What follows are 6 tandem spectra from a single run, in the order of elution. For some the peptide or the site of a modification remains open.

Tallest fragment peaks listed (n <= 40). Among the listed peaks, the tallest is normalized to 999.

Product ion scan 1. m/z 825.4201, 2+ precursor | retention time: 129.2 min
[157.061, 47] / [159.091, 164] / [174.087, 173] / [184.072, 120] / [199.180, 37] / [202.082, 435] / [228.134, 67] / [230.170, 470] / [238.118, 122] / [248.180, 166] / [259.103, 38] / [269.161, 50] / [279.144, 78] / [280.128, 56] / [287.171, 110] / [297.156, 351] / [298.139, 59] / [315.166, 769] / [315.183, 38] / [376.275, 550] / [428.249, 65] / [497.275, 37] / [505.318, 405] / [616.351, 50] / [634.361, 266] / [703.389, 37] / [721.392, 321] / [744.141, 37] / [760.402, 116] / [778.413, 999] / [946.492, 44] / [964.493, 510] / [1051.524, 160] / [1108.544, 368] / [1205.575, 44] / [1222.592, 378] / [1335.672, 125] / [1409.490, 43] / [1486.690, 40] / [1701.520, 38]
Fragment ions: 376.275 (y1), 505.318 (y2), 634.361 (y3), 721.392 (y4), 778.413 (y5), 964.493 (y6), 1051.524 (y7), 1108.544 (y8), 1222.592 (y9), 1335.672 (y10), 202.082 (b2), 315.166 (b3), 428.249 (b4), 616.351 (y3-H2O), 703.389 (y4-H2O), 760.402 (y5-H2O), 184.072 (b2-H2O), 297.156 (b3-H2O), 298.139 (b3-NH3), 174.087 (a2), 287.171 (a3), 228.134 (internal LN), 259.103 (internal NGS), 159.091 (W immonium), 230.170 (tag ion)
What it could be: {"NSLLNGSWGSEEK(+229.16)": "confident, 99%"}

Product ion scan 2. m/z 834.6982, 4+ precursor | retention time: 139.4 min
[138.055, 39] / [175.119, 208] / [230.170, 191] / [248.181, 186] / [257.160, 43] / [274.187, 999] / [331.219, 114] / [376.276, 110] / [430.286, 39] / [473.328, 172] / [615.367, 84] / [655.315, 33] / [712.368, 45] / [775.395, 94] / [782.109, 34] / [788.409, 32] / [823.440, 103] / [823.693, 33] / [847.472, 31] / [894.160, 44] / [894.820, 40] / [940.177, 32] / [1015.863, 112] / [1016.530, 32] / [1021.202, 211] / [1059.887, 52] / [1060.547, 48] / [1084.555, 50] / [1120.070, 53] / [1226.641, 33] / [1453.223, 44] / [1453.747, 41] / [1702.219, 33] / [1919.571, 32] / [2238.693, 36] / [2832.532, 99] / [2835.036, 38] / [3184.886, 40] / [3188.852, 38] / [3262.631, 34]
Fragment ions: 175.119 (y1), 274.187 (y2), 655.315 (y5), 331.219 (b1), 430.286 (b2), 615.367 (b4), 775.395 (b5), 823.440 (b20+++), 894.160 (b22+++), 1021.202 (b25+++), 257.160 (y2-NH3), 1084.555 (b17-NH3++), 1120.070 (b18-NH3++), 230.170 (tag ion)
What it could be: {"(+229.16)-TVGQC(+57.02)LETTAQRVPEREALVVLHEDVR isolated at M+1": "likely, 75%", "(+229.16)-TVGQC(+57.02)LETTAQ(+0.98)RVPEREALVVLHEDVR": "unlikely, 10%"}
Either deamidation, or the instrument picked a heavier isotope.

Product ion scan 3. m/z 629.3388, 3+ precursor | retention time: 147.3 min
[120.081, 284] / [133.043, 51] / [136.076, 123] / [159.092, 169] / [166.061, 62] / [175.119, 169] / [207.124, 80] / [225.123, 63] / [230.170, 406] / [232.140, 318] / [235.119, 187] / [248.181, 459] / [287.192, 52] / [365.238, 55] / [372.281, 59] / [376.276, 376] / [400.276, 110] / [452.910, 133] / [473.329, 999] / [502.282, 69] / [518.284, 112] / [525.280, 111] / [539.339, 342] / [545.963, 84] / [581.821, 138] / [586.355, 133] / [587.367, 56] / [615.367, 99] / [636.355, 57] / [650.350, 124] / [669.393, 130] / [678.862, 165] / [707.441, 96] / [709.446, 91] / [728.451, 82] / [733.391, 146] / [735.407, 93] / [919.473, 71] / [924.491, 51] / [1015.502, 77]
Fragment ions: 376.276 (y1), 473.329 (y2), 707.441 (y4), 287.192 (b1), 400.276 (b2), 586.355 (b3), 733.391 (b4), 919.473 (b5), 669.393 (b4-CH4SO), 1015.502 (b6-CH4SO), 372.281 (a2), 133.043 (C(cam) immonium), 159.092 (W immonium), 230.170 (tag ion)
What it could be: {"(+229.16)-GIWM(+15.99)WC(+57.02)VPHPK(+229.16) isolated at M+1": "confident, 99%"}

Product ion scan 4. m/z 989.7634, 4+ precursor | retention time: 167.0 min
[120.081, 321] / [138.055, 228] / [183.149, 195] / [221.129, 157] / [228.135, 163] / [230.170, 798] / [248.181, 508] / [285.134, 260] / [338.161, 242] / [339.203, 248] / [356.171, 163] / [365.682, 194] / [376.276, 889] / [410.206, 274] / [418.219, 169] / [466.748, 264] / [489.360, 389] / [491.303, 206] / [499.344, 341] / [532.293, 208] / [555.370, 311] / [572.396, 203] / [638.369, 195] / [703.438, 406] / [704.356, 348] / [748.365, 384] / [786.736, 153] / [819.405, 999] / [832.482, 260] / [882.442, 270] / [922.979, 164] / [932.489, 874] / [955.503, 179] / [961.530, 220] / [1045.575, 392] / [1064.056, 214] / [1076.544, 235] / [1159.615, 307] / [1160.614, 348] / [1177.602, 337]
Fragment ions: 376.276 (y1), 489.360 (y2), 532.293 (b3), 748.365 (b5), 819.405 (b6), 932.489 (b7), 1045.575 (b8), 1159.615 (b9), 1064.056 (b18++), 703.438 (y4-CH4SO), 832.482 (y5-CH4SO), 1076.544 (y7-CH4SO), 1177.602 (y8-CH4SO), 1160.614 (b20-NH3++), 228.135 (internal LN), 285.134 (internal HF), 339.203 (internal PLQ), 356.171 (internal HFA), 120.081 (F immonium), 230.170 (tag ion)
What it could be: {"(+229.16)-SSQSEALLNITNNGIHFAPLQTFTDEEM(+15.99)MIK(+229.16) isolated at M+2": "possible, 45%", "(+229.16)-SSQSEALLNITNNGIHFAPLQTFTDEEMM(+15.99)IK(+229.16) isolated at M+2": "unlikely, 30%"}
Positional isomers that this scan does not fully resolve.

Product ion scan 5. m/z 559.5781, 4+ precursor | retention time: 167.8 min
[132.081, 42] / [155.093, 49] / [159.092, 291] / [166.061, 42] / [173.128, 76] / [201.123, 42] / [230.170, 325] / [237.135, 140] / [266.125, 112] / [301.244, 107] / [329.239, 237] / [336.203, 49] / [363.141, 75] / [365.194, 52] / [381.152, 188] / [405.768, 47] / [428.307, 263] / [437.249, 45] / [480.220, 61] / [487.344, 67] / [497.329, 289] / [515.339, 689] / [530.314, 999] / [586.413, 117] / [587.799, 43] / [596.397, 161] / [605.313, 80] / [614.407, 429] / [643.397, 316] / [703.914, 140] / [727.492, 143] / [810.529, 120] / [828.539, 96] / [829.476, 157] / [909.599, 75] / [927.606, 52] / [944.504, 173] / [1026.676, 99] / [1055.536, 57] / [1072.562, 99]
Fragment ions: 530.314 (y3), 643.397 (y4), 829.476 (y5), 944.504 (y6), 1072.562 (y7), 605.313 (y8++), 329.239 (b1), 428.307 (b2), 515.339 (b3), 614.407 (b4), 727.492 (b5), 828.539 (b6), 927.606 (b7), 1026.676 (b8), 703.914 (b11++), 1055.536 (y7-NH3), 497.329 (b3-H2O), 596.397 (b4-H2O), 810.529 (b6-H2O), 909.599 (b7-H2O), 301.244 (a1), 487.344 (a3), 586.413 (a4), 173.128 (internal TV-CO), 201.123 (internal TV), 237.135 (internal VH), 266.125 (internal HQ), 336.203 (internal VVH), 365.194 (internal VHQ), 381.152 (internal HQD), 437.249 (internal TVVH), 480.220 (internal VHQD), 159.092 (W immonium), 230.170 (tag ion)
What it could be: {"(+229.16)-VVSVLTVVHQDWLN(-17.03)GK(+229.16)": "likely, 75%"}

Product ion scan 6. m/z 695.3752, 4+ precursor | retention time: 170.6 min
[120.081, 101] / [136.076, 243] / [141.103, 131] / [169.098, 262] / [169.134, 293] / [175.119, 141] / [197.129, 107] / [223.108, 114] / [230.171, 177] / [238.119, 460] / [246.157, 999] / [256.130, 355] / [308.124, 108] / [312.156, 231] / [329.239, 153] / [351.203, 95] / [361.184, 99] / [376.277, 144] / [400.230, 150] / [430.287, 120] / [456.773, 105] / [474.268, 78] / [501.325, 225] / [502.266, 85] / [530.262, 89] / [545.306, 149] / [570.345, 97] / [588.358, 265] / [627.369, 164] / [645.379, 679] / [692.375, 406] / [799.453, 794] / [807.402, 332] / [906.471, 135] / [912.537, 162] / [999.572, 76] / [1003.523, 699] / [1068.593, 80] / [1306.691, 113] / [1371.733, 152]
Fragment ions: 175.119 (y1), 246.157 (y2), 361.184 (y3), 474.268 (y4), 545.306 (y5), 692.375 (y6), 807.402 (y7), 906.471 (y8), 1003.523 (y9), 502.266 (y9++), 1371.733 (y13), 329.239 (b1), 430.287 (b2), 501.325 (b3), 588.358 (b4), 645.379 (b5), 799.453 (b7), 912.537 (b8), 999.572 (b9), 1306.691 (b12), 570.345 (b4-H2O), 627.369 (b5-H2O), 1068.593 (b10-H2O), 141.103 (internal PA-CO), 169.098 (internal PA), 169.134 (internal VP-CO), 197.129 (internal VP), 238.119 (internal PAS-H2O), 256.130 (internal PAS), 308.124 (internal SYG), 312.156 (internal PVD), 530.262 (internal PVDFA), 120.081 (F immonium), 136.076 (Y immonium), 230.171 (tag ion)
What it could be: {"(+229.16)-VTASGPGLSSYGVPASLPVDFAIDAR isolated at M+2": "confident, 99%"}

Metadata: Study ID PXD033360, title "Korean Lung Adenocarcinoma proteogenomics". This one is from Homo sapiens. Conditions of this sample: material: lung tissue; clinical group: never-smoker lung adenocarcinoma without EGFR or ALK alteration; extract: tryptic peptides, high-pH reversed-phase fraction, global proteome; fraction: 3. For digestion, trypsin was used. Mass spectrometer Q Exactive, fragmentation HCD.